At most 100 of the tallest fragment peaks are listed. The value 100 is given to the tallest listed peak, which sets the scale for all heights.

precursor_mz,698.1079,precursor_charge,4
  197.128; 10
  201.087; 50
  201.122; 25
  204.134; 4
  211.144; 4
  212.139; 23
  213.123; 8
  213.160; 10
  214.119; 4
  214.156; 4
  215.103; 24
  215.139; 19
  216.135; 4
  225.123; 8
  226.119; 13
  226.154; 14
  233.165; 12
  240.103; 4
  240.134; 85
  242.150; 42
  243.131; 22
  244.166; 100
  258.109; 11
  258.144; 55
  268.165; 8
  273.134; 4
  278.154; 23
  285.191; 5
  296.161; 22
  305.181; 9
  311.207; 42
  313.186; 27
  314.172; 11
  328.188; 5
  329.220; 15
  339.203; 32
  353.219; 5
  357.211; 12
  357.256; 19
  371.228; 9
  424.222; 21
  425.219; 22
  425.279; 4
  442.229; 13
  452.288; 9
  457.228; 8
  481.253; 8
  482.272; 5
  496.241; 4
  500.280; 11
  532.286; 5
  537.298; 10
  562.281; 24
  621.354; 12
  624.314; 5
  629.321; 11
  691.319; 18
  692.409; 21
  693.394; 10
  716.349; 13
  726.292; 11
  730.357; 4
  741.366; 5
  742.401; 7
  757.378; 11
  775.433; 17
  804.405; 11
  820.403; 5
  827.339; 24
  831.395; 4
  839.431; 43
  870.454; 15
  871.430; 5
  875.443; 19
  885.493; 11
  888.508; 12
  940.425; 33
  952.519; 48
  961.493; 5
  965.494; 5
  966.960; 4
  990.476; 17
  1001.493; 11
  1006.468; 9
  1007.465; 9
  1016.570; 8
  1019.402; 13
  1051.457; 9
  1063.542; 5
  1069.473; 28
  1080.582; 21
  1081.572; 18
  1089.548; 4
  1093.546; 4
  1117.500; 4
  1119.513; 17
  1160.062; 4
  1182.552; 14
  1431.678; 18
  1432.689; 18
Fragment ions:
- y2, 278.154
- y3, 425.219
- y4, 562.281
- y5, 691.319
- y6, 804.405
- y7, 875.443
- y8, 990.476
- y9, 1119.513
- y10^2+, 624.314
- y12, 1431.678
- y12^2+, 716.349
- y16^2+, 966.960
- y20^2+, 1160.062
- b3, 258.144
- b4, 357.211
- y4-17^2+, 273.134
- b3-18, 240.134
- b4-18, 339.203
- b5-18, 452.288
- b11-17, 1081.572
- a4, 329.220
- AIE-18 internal, 296.161
- PSK internal, 313.186
- AIE internal, 314.172
- KLE-18 internal, 353.219
- KLE internal, 371.228
- PSKE internal, 442.229
- y12 isotope, 1432.689
Peptide: VGTVIGSNKLEQMPSKEDAIEHFMK isolated at M+1 (0.90)
Theoretical neutral mass: 2787.3935 Da
Explained intensity: 34%
Backbone bonds with an ion: 14 of 24
Protein: Poly [ADP-ribose] polymerase 1 (PARP1, P09874)
Taxon: Homo sapiens
Stretches of unproven order: V1-T3, G6-K9, L10-M13, P14-S15, M24-K25

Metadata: The sample was sourced from Homo sapiens. Sample details: material: cell line; strain: COV318. The protein sample was treated with trypsin for digestion. Fragmentation method: HCD.